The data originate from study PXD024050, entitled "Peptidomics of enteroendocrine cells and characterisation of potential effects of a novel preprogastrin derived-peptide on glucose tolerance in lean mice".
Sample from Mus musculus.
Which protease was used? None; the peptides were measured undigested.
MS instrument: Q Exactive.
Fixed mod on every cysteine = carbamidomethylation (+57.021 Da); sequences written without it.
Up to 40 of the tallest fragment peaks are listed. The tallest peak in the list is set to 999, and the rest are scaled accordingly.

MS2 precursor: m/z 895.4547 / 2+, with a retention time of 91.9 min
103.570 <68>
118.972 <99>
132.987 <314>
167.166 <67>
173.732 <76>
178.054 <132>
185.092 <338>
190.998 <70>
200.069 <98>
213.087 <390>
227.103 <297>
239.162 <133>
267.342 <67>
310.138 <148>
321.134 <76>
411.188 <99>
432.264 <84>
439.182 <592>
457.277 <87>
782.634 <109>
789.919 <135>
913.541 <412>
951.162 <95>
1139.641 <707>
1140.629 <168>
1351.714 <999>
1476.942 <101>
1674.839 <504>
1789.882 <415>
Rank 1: DPPEPDPEPLTAVLSGR, 0.90
PTMs: none
Formula: C78H124N20O28
Mass error: +3.0 ppm
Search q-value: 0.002
Species: Mus musculus
Neutral mass: 1788.895 Da
Ion assignments: 1351.714 -> y13, 1139.641 -> y11, 439.182 -> b4, 1674.839 -> y16, 1789.882 -> p, 913.541 -> y9, 213.087 -> b2, 185.092 -> a2, 227.103 -> PE internal, 310.138 -> b3, 411.188 -> a4, 457.277 -> y9++, 432.264 -> y4